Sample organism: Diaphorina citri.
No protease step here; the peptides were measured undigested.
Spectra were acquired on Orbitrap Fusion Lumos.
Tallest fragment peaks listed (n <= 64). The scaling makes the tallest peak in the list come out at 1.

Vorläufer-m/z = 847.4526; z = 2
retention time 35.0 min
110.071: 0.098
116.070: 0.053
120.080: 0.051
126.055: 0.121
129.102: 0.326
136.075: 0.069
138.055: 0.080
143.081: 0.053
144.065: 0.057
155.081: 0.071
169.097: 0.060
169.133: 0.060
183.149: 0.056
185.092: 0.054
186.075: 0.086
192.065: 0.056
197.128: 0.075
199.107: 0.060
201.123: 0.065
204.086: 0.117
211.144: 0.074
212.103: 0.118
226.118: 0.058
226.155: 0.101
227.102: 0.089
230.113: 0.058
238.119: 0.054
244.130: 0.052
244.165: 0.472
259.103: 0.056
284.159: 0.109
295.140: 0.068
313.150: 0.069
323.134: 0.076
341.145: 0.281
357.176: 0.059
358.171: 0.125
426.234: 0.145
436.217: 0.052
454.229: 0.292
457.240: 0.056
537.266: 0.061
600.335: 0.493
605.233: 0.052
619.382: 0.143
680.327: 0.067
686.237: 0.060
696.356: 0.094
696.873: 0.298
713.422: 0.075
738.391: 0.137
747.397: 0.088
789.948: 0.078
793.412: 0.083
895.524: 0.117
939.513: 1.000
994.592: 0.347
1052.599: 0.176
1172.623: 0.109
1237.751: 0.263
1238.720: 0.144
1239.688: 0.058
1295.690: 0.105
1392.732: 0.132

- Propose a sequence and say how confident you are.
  {"LSTPGGELPEIPSTAPK": "99%"}

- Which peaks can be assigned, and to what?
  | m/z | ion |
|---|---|
| 129.10 | y1-H2O |
| 201.12 | b2 |
| 212.10 | internal-PGG |
| 226.16 | y2-H2O |
| 244.17 | y2 |
| 284.16 | b3-H2O |
| 313.15 | internal-TPGG |
| 341.15 | internal-PGGE |
| 357.18 | internal-GGEL |
| 454.23 | internal-PGGEL |
| 600.34 | y6 |
| 696.87 | y14(2+) |
| 713.42 | y7 |
| 738.39 | y15-H2O(2+) |
| 747.40 | y15(2+) |
| 939.51 | y9 |
| 1052.60 | y10 |
| 1295.69 | y13 |
| 1392.73 | y14 |

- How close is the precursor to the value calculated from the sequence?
  By calculation the m/z is 847.4540, which means an error of -1.6 ppm.

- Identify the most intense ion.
  You are looking at y9 at m/z 939.513, which corresponds to the last 9 residues (PEIPSTAPK), charge 1+.